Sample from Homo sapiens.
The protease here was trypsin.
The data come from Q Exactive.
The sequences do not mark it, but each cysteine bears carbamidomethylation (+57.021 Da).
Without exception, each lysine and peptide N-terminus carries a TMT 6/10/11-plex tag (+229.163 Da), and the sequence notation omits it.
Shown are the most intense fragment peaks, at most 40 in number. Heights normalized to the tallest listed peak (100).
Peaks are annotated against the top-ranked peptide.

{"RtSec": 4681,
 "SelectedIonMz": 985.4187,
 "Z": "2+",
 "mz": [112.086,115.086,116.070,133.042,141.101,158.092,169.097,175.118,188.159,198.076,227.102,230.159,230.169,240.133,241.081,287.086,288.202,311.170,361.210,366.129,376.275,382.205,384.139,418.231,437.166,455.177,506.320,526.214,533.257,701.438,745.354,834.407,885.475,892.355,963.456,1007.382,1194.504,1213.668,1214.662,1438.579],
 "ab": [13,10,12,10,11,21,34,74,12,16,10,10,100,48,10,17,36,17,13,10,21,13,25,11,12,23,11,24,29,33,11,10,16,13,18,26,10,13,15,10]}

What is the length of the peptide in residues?
Its length is 15 residues.

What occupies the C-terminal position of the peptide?
That is arginine (R).

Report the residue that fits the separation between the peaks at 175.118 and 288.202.
The peaks are 113.084 apart, matching leucine or isoleucine (L/I) with residue mass 113.084.

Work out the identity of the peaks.
175.12 -> y1; 288.20 -> y2; 834.41 -> y7; 963.46 -> y8; 361.21 -> b1; 418.23 -> b2; 533.26 -> b3; 892.36 -> b6; 1007.38 -> b7; 158.09 -> y1-NH3; 112.09 -> Imm-R-NH3; 133.04 -> Imm-C(cam); 230.17 -> whole tag

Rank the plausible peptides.
MGDEDDDESCAVELR, confident, 99%

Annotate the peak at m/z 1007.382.
The annotation at m/z 1007.382 is b7, which stands for the first 7 residues (MGDEDDD), charge 1+.